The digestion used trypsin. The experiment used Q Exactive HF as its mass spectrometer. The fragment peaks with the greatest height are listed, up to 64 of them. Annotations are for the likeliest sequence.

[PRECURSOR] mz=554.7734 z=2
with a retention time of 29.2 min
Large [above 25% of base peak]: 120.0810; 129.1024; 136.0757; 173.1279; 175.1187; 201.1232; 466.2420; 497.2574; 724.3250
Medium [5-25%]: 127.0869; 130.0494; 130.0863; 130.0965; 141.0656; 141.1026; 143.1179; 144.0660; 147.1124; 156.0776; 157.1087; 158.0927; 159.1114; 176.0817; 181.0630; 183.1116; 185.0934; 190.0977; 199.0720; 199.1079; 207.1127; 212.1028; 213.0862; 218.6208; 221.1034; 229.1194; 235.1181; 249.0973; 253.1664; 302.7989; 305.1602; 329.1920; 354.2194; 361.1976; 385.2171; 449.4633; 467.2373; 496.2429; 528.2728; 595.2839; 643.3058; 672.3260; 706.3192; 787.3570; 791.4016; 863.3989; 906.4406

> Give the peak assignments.
175.1187 → y1
466.2420 → y4
595.2839 → y5
724.3250 → y6
497.2574 → y8^2
229.1194 → b2
385.2171 → b3
643.3058 → b5
787.3570 → b7
157.1087 → y1-18
158.0927 → y1-17
305.1602 → y2-17
706.3192 → y6-18
863.3989 → y7-17
496.2429 → b4-18
201.1232 → a2
120.0810 → imm. F

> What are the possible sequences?
- DIREEGSFR: 0.99

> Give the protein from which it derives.
Probable beta-glucosidase L (bglL, Q4WGT3, Aspergillus fumigatus), residues 726 to 734 (shared; other genes: 4).